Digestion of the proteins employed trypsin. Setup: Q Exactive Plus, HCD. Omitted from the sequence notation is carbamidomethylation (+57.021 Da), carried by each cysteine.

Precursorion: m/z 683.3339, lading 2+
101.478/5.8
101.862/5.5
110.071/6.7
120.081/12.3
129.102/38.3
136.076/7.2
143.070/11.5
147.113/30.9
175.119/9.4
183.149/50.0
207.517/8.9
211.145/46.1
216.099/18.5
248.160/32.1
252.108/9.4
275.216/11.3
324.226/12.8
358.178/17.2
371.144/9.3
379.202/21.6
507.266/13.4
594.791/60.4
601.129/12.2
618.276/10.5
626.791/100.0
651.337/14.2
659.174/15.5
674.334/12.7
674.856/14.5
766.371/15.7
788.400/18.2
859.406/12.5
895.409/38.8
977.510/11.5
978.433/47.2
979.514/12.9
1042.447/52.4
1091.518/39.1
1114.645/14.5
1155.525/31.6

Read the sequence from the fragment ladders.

The neutral mass of the precursor (m/z 683.3339, 2+) is 1364.653 Da.

Stepping through the y ions from the C-terminus, beginning from water plus a proton (19.018):
y1 147.113: +128.095 = K
y2 248.160: +101.047 = T
y3 379.202: +131.042 = M
y4 507.266: +128.064 = Q
y6 766.371: +259.105 = a gap that fits C(+57.02) + V, or M + Q (order open)
y7 895.409: +129.038 = E
y8 1042.447: +147.038 = M(+15.99)
y9 1155.525: +113.078 = L/I
Last y ion to whole peptide (MH+): 210.14 = a gap that fits L/I + P (order open)

b series, N-terminal end first, starting from the mass of a proton (1.007):
b2 211.145: +210.138 = a gap that fits L/I + P (order open)
b3 324.226: +113.081 = L/I
b(n) 859.406: +535.180 = an unread stretch

The steps fix [gap 210.138]LM[Oxidation]E[gap 259.105]QMTK, where a mass stands for residues that they leave open. Leu and Ile weigh the same, so both are written L.

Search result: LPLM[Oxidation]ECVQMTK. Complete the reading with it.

210.138 Da is LP, whose residues add up to 210.137.
259.105 Da is C[Carbamidomethyl]V, whose residues add up to 259.099.
The peptide's calculated mass is 1364.650 Da.

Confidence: near certain
Labelled peaks:
147.11 → y1
248.16 → y2
379.20 → y3
507.27 → y4
766.37 → y6
895.41 → y7
1042.45 → y8
1155.53 → y9
626.79 → y10++
211.15 → b2
324.23 → b3
859.41 → b7
129.10 → y1-H2O
1091.52 → y9-CH4SO
594.79 → y10-CH4SO++
618.28 → y10-NH3++
183.15 → a2
651.34 → precursor-CH4SO++
674.33 → precursor-H2O++
358.18 → internal PLM[Oxidation]